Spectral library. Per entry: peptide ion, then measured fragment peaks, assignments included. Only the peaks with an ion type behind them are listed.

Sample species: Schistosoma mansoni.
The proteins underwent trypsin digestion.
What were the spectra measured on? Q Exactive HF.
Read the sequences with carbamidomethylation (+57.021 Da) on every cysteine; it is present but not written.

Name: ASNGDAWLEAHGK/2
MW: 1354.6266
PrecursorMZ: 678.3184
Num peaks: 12
110.071 524 immonium H
129.102 182 y1-H2O
147.113 129 y1
204.134 337 y2
341.192 566 y3
412.230 457 y4
541.274 562 y5
654.353 828 y6
797.359 155 b8-H2O
840.435 999 y7
911.471 817 y8
1083.519 354 y10
How sure: 0.99

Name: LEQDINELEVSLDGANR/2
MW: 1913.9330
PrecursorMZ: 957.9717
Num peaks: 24
175.119 80 y1
215.139 151 a2
243.133 144 b2
244.092 228 internal-QD
357.176 124 internal-QDI
371.193 44 b3
417.220 618 y4
468.209 39 b4-H2O
486.218 279 b4
532.248 101 y5
599.302 33 b5
645.329 137 y6
732.362 526 y7
831.430 416 y8
842.388 33 b7
942.464 33 y9-H2O
960.471 625 y9
1073.553 544 y10
1202.597 245 y11
1298.640 107 y12-H2O
1299.620 160 y12-NH3
1316.642 999 y12
1429.727 207 y13
1544.751 214 y14
How sure: 0.99